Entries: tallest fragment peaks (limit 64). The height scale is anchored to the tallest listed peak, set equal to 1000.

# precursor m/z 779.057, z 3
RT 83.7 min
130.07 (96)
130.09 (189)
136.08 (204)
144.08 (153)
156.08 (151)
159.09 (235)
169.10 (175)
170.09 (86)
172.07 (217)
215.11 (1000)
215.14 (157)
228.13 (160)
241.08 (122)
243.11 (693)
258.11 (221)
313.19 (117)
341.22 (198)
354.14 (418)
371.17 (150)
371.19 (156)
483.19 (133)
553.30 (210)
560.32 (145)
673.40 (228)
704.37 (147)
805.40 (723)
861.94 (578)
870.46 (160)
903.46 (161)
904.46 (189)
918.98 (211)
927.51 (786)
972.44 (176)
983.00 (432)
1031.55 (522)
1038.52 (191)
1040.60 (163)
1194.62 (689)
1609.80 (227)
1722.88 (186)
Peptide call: [Carbamidomethyl]-NAQEILSDNVYKDDLNWLK (possible, 50%)
Precursor neutral mass: 2334.149 Da
Fragment annotation:
ion	m/z
y1-NH3	130.09
immonium Y	136.08
a1	144.08
immonium W	159.09
b1	172.07
a2	215.11
int(LN)	228.13
b2	243.11
int(QE)	258.11
b3-NH3	354.14
b3	371.17
int(QEI)	371.19
b4-NH3	483.19
y4	560.32
y5	673.40
y11++	704.37
y13++	805.40
y14++	861.94
y7	903.46
y16++	983.00
y8	1031.55
y17-NH3++	1038.52
y9	1194.62
y13	1609.80
y14	1722.88

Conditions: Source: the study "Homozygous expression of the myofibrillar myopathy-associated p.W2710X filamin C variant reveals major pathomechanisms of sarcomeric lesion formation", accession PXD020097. Sample: Mus musculus. The study examines homozygous knock-in mice carrying the myofibrillar myopathy-associated filamin C p.W2711X truncation to uncover mechanisms of sarcomeric lesion formation. Type I and type II fibers were laser-microdissected from soleus muscle of homozygous and wild-type mice and compared by label-free spectral-counting proteomics. Sample details: material: soleus muscle fiber sarcoplasm, laser-microdissected; extract: tryptic digest. Protease used: trypsin. Acquisition was done on Q Exactive.